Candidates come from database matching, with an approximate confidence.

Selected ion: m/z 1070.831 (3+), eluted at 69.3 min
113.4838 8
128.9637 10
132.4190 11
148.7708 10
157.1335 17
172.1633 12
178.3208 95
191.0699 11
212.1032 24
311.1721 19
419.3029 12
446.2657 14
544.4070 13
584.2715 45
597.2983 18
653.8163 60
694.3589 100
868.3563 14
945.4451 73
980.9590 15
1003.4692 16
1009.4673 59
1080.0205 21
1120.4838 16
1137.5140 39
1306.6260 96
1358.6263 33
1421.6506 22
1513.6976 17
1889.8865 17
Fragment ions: 597.2983: y5; 694.3589: y6; 1306.6260: y11; 653.8163: y11(2+); 1421.6506: y12; 1889.8865: y17; 945.4451: y17(2+); 980.9590: y18(2+); 1080.0205: y20(2+); 1358.6263: y24(2+); 1513.6976: y27(2+); 1009.4673: y27(3+); 157.1335: a2; 212.1032: internal PN; 311.1721: internal PNV; 584.2715: internal PSGNLD
Top candidate: ALPNVNTC[Nethylmaleimide]NPTAPSGNLDPSC[Nethylmaleimide]SLPPTHDK (90%)
Bonds covered: 9 of 28 | Observed mass: 3209.471 Da

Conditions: Species listed for the study: Yarrowia lipolytica and Rhodotorula toruloides. Conditions of this sample: strain: IFO0880; material: cells; method: label-free data-dependent acquisition, Orbitrap Fusion Lumos. For digestion, trypsin was used. Tandem mass spectra were obtained by HCD.